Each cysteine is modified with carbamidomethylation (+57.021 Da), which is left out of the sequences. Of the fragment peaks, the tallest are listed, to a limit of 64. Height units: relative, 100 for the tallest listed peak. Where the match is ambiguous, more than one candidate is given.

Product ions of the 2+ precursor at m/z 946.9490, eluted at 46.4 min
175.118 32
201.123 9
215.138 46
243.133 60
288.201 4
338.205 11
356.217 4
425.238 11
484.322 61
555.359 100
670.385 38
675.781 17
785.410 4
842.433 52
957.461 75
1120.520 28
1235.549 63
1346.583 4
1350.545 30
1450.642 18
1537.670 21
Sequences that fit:
#1 ELLSSQDYDGDDAPVIR, 0.99
PTMs: none | Chemical formula: C80H125N21O32 | Precursor mass error: +1.8 ppm | Share of listed intensity explained: 93% | Bond coverage: 13 of 16 | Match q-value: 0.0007 | Residues the ladder does not order: E1-L2, S5-Q6, P14-V15
What each peak is:
555.359,y5+
957.461,y9+
1235.549,y11+
484.322,y4+
243.133,b2+
842.433,y8+
215.138,a2+
670.385,y6+
175.118,y1+
1120.520,y10+
1537.670,y14+
1450.642,y13+
338.205,b3-H2O+
425.238,b4-H2O+
201.123,internal LS
785.410,y7+
356.217,b3+
288.201,y2+
1346.583,y12-NH3+

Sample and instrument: Digestion enzyme: trypsin. The instrument used was Q Exactive.